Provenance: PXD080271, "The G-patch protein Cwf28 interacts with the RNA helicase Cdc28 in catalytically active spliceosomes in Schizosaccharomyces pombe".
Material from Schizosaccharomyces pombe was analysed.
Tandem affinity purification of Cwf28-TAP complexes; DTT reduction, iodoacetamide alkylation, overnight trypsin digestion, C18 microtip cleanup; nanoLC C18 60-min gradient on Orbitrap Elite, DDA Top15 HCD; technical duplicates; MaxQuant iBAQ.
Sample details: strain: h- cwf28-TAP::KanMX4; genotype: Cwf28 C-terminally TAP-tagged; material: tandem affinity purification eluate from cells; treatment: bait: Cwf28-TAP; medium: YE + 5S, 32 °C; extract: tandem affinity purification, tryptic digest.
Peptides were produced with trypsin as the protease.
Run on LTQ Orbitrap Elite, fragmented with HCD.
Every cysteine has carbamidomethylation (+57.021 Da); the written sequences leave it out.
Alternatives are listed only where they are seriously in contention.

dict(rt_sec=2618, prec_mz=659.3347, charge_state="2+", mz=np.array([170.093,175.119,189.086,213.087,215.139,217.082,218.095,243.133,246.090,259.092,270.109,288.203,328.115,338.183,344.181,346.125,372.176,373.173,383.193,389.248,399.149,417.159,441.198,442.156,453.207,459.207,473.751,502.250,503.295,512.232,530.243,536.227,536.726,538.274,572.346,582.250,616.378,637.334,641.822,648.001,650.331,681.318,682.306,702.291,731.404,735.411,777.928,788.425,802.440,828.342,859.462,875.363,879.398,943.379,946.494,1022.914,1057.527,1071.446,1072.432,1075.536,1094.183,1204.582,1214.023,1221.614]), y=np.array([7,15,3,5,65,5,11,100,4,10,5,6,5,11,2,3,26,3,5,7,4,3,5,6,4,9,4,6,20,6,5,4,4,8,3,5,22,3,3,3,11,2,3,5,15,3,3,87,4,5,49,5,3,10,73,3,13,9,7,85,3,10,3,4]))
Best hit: LEESAGDINTIR
ID confidence: 99%
Calculated mass: 1316.6572 Da
Matched intensity: 81%
Backbone bonds with an ion: 11 of 11
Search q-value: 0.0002
Protein match: Pre-mRNA-splicing factor cwf4 (cwf4, P87312)
Protein positions: 328-339
Order taken from the database: none
Peak annotations: 175.119 y(1) | 288.203 y(2) | 389.248 y(3) | 503.295 y(4) | 616.378 y(5) | 731.404 y(6) | 788.425 y(7) | 859.462 y(8) | 946.494 y(9) | 473.751 y(9)^2+ | 1075.536 y(10) | 538.274 y(10)^2+ | 1204.582 y(11) | 243.133 b(2) | 372.176 b(3) | 459.207 b(4) | 530.243 b(5) | 702.291 b(7) | 1057.527 y(10)-H2O | 441.198 b(4)-H2O | 512.232 b(5)-H2O | 215.139 a(2) | 344.181 a(3) | 502.250 a(5) | 650.331 precursor-H2O^2+ | 189.086 internal ES-CO | 217.082 internal ES | 259.092 internal EE | 328.115 internal EES-H2O | 346.125 internal EES | 417.159 internal EESA